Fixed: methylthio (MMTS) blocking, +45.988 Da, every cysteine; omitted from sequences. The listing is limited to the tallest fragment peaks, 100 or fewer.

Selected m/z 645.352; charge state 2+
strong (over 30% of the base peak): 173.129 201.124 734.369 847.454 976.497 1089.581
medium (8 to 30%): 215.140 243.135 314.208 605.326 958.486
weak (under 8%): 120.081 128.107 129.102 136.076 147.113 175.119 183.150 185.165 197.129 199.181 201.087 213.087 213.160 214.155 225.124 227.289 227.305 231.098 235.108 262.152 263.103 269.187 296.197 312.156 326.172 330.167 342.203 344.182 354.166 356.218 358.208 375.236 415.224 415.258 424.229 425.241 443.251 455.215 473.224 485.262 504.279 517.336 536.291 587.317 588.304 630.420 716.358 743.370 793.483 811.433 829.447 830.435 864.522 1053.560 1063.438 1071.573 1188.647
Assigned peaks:
* 173.129 = a2
* 175.119 = y1
* 185.165 = internal-VL-CO
* 201.124 = b2
* 213.087 = internal-ET-H2O
* 213.160 = internal-VL
* 215.140 = internal-LE-CO
* 225.124 = internal-LE-H2O
* 231.098 = internal-ET
* 243.135 = internal-LE
* 262.152 = y2
* 296.197 = b3-H2O
* 312.156 = internal-ELS-H2O
* 314.208 = b3
* 326.172 = internal-LET-H2O
* 330.167 = internal-ELS
* 342.203 = internal-VLE
* 344.182 = internal-LET
* 356.218 = internal-LEL
* 358.208 = y3-NH3
* 375.236 = y3
* 415.224 = y7-H2O 2+
* 415.258 = a4
* 424.229 = y7 2+
* 425.241 = b4-H2O
* 443.251 = b4
* 473.224 = internal-ELET
* 485.262 = internal-LELE
* 504.279 = y4
* 536.291 = y9-H2O 2+
* 587.317 = y5-H2O
* 588.304 = y5-NH3
* 605.326 = y5
* 716.358 = y6-H2O
* 734.369 = y6
* 829.447 = y7-H2O
* 830.435 = y7-NH3
* 847.454 = y7
* 958.486 = y8-H2O
* 976.497 = y8
* 1071.573 = y9-H2O
* 1089.581 = y9
* 1188.647 = y10
Candidate: TVLELETELSR
Match confidence: almost certain
Modifications: none | Formula: C55H96N14O21 | Share of listed intensity explained: 93%

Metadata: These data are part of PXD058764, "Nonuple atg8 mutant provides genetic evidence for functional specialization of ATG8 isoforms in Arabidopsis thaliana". Species sampled: Arabidopsis thaliana. Recorded for this sample: strain: Col-0; material: seedlings, 7-day-old; extract: streptavidin pull-down of biotinylated proteins, on-bead trypsin digest. The sample was digested using trypsin. Fragmentation was carried out by HCD, with Orbitrap Exploris 480 as the instrument.